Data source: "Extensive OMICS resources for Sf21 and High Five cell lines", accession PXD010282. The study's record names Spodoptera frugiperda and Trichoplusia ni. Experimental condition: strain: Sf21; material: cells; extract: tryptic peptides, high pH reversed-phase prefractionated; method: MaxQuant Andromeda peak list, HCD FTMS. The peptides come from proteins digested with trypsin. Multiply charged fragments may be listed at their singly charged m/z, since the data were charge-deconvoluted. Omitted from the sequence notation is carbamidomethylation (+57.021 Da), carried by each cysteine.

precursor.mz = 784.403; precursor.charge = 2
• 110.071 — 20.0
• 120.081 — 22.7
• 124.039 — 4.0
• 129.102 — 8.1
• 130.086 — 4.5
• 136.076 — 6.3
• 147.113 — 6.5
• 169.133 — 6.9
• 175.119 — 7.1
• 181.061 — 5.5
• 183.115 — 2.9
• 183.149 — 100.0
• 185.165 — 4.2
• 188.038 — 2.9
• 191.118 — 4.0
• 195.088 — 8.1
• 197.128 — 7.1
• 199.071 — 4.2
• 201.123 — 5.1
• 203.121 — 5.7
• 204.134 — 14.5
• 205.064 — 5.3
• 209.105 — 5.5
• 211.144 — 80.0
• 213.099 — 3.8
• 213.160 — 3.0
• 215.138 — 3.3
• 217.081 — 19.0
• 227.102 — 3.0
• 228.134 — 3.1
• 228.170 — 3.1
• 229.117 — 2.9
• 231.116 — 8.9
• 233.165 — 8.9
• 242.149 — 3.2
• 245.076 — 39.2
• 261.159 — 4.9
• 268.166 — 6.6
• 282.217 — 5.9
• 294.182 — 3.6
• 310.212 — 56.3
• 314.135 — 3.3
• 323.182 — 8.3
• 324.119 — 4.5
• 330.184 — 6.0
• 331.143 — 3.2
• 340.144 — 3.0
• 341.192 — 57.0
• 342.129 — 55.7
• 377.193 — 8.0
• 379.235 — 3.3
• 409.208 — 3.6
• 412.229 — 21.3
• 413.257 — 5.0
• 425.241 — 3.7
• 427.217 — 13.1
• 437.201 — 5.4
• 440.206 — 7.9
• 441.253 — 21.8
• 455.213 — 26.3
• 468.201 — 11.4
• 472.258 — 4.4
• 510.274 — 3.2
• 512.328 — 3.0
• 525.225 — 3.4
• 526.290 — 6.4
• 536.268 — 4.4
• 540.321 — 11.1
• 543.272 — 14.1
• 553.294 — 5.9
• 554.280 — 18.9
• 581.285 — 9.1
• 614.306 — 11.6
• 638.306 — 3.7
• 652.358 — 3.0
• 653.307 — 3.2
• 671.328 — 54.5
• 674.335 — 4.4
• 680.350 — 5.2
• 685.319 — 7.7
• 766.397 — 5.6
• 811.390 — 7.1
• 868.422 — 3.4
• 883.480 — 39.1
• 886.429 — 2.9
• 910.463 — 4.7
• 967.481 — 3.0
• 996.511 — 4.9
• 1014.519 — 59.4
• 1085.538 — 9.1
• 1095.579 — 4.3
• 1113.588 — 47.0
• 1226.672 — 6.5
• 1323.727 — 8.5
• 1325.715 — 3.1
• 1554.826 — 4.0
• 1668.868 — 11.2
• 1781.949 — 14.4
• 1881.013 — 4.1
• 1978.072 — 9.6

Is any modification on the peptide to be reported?
None.

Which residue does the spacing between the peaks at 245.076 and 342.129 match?
Observed 97.053, residue mass 97.053, matched to proline (P).

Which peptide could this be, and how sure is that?
#1 DEPIVMVIGAMAHGK (firm, 99%)

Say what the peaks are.
y1 147.113
y2 204.134
y3 341.192
y4 412.229
y5 543.272
y6 614.306
y7 671.328
y9 883.480
y10 1014.519
y11 1113.588
y12 1226.672
y13 1323.727
b2 245.076
b3 342.129
b4 455.213
b5 554.280
b6 685.319
y1-H2O 129.102
y1-NH3 130.086
y3-H2O 323.182
b3-H2O 324.119
b4-H2O 437.201
b5-H2O 536.268
a2 217.081
a3 314.135
a4 427.217
internal PI-CO 183.149
internal IV-CO 185.165
internal HG 195.088
internal VM-CO 203.121
internal AH 209.105
internal PI 211.144
internal IV 213.160
internal EP 227.102
internal VM 231.116
internal IGA 242.149
internal PIV 310.212
internal VMV 330.184
internal GAMA 331.143
internal MAH 340.144
internal PIVM 441.253
internal PIVMV 540.321
imm. H 110.071

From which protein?
18S rRNA (pseudouridine-N1)-methyltransferase (LOC118262570, A0A2H1W0H8, Spodoptera frugiperda), residues 185 to 199; the same sequence is also encoded elsewhere (other genes: 1).